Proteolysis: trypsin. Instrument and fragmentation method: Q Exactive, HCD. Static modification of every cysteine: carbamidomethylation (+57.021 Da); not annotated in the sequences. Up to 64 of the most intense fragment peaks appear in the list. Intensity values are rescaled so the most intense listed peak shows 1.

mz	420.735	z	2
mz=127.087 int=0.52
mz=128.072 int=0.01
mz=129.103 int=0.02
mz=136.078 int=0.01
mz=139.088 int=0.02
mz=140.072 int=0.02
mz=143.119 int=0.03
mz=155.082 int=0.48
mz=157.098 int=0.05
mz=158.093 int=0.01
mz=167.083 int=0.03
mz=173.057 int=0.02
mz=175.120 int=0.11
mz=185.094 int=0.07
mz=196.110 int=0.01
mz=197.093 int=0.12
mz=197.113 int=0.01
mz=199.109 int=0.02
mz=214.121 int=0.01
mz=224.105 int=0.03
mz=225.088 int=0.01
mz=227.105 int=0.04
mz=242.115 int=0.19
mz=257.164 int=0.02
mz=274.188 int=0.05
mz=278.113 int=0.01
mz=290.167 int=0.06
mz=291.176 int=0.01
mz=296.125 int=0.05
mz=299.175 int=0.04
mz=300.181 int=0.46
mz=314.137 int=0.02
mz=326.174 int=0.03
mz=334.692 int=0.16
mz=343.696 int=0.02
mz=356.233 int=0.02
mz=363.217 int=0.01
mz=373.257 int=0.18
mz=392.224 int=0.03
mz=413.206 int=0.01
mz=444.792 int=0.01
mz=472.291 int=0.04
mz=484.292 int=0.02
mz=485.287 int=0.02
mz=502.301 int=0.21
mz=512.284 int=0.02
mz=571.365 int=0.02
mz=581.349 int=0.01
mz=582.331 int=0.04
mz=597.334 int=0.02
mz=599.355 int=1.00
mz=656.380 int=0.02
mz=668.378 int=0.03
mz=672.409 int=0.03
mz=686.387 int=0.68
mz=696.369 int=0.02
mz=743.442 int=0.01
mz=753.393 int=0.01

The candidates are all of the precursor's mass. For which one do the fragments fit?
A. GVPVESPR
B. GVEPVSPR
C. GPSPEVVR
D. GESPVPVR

The peptide is GPSPEVVR (C). The b and y ion matches total 3 for A, 3 for B, 11 for C and 3 for D.

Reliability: 99%
Peak assignments:
175.120,y1
274.188,y2
373.257,y3
502.301,y4
599.355,y5
300.181,y5^2
686.387,y6
343.696,y6^2
392.224,y7^2
155.082,b2
242.115,b3
158.093,y1-NH3
257.164,y2-NH3
356.233,y3-NH3
484.292,y4-H2O
581.349,y5-H2O
582.331,y5-NH3
291.176,y5-H2O^2
668.378,y6-H2O
334.692,y6-H2O^2
224.105,b3-H2O
127.087,a2
214.121,a3
157.098,internal PS-CO
167.083,internal PS-H2O
185.094,internal PS
199.109,internal PE-CO
227.105,internal PE
296.125,internal SPE-H2O
314.137,internal SPE
326.174,internal PEV
413.206,internal SPEV